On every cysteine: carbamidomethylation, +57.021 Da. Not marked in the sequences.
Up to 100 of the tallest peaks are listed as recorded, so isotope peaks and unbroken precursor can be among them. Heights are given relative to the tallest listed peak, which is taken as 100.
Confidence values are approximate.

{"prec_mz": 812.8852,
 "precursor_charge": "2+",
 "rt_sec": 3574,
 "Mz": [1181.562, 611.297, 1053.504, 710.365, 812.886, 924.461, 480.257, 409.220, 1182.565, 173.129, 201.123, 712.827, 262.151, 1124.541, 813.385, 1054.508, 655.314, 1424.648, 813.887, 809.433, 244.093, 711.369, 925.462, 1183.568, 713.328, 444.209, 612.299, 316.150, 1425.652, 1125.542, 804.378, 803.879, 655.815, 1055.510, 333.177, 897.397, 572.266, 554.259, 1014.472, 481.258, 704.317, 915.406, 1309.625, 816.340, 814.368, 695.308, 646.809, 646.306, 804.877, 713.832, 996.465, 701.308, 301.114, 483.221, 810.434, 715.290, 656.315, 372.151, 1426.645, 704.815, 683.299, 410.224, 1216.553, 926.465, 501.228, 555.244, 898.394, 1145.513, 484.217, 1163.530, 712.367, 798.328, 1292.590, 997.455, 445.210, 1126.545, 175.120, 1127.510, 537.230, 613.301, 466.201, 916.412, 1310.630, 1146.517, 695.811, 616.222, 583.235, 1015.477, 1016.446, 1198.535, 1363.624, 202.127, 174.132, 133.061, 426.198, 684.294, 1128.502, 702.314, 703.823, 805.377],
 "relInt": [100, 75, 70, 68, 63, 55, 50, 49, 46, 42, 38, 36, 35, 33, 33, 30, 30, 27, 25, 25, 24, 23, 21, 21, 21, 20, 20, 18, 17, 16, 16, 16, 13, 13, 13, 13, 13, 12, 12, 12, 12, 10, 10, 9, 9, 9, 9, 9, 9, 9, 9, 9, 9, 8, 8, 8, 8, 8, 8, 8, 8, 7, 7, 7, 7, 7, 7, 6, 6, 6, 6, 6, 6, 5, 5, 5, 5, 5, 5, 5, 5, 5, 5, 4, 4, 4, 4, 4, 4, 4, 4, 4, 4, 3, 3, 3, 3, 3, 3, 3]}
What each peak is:
1181.562,y11
611.297,y5
1053.504,y9
710.365,y6
812.886,precursor^2
924.461,y8
480.257,y4
409.220,y3
1182.565,y11 M+1
173.129,a2
201.123,b2
712.827,y13^2
262.151,y2
1124.541,y10
813.385,precursor^2 M+1
1054.508,y9 M+1
655.314,y12^2
1424.648,y13
813.887,precursor^2 M+2
809.433,y7
244.093,internal DQ
711.369,y6 M+1
925.462,y8 M+1
1183.568,y11 M+2
713.328,y13^2 M+1
444.209,b4
612.299,y5 M+1
316.150,b3
1425.652,y13 M+1
1125.542,y10 M+1
804.378,precursor-H2O^2 M+1
803.879,precursor-H2O^2
655.815,y12^2 M+1
1055.510,y9 M+2
897.397,b9-H2O
572.266,b6
554.259,b6-H2O
1014.472,b10
481.258,y4 M+1
704.317,y13-NH3^2
915.406,b9
1309.625,y12
816.340,b8
646.809,y12-H2O^2 M+1
646.306,y12-H2O^2
804.877,precursor-H2O^2 M+2
713.832,y13^2 M+2
996.465,b10-H2O
701.308,b7
301.114,internal DQG
483.221,b5-H2O
810.434,y7 M+1
656.315,y12^2 M+2
372.151,internal DQGA
1426.645,y13 M+2
704.815,y13-NH3^2 M+1
683.299,b7-H2O
410.224,y3 M+1
1216.553,b12
926.465,y8 M+2
501.228,b5
555.244,b6-NH3
898.394,b9-H2O M+1
1145.513,b11
712.367,y6 M+2
798.328,b8-H2O
1292.590,y12-NH3
997.455,b10-NH3
445.210,internal DVVM
1126.545,y10 M+2
175.120,y1
1127.510,b11-H2O
613.301,y5 M+2
916.412,b9 M+1
1310.630,y12 M+1
1146.517,b11 M+1
1015.477,b10 M+1
1198.535,b12-H2O
1363.624,b13
202.127,b2 M+1
174.132,a2 M+1
426.198,b4-H2O
702.314,b7 M+1
703.823,y13-H2O^2
805.377,precursor-H2O^2 M+3
Peptide call: SIDQGAEDVVMAFSR - 0.99
Molecular formula: C68H109N19O25S; Theoretical neutral mass: 1623.7563 Da; Intensity explained: 95%; Protein's organism: Homo sapiens; Neutral mass: 1623.756 Da; Residues the ladder does not order: S1-I2

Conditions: The specimen is from Homo sapiens. Method used for fragmentation: HCD.